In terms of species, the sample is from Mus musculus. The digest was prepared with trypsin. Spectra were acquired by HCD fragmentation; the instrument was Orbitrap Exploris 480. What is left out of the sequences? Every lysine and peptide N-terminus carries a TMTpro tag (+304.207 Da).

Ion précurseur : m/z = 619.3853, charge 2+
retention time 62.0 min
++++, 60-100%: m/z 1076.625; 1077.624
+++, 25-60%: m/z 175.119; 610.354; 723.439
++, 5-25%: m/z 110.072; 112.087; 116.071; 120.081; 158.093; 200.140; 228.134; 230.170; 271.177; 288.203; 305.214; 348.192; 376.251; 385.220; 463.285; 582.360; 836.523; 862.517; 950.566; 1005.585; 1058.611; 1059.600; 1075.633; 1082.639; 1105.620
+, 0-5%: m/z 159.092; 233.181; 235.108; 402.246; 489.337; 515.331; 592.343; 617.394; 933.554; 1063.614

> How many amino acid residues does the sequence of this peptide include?
Its length is 8 residues.

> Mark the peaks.
y1 +R = 175.119, y2 +L = 288.203, y3 +N = 402.246, y4 +L = 515.331, y7 +SFL = 862.517, b1 +A = 376.251, b2 +S = 463.285, b3 +F = 610.354, b4 +L = 723.439, b5 +L = 836.523, b6 +N = 950.566, y1-NH3 = 158.093, y2-NH3 = 271.177, y3-NH3 = 385.220, b3-H2O = 592.343, a3 = 582.360, int. SFL = 348.192, imm(R-NH3) = 112.087, imm(F) = 120.081, whole tag = 305.214

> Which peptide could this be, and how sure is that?
1) ASFLLNLR - secure, 99%

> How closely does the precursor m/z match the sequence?
m/z (calc) = 619.3830; error = +3.7 ppm.

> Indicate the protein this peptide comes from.
Unconventional myosin-Ic (Myo1c, Q9WTI7), residues 814 to 821.

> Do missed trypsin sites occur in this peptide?
Missed sites: 0.

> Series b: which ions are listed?
b1, b2, b3, b4, b5 and b6.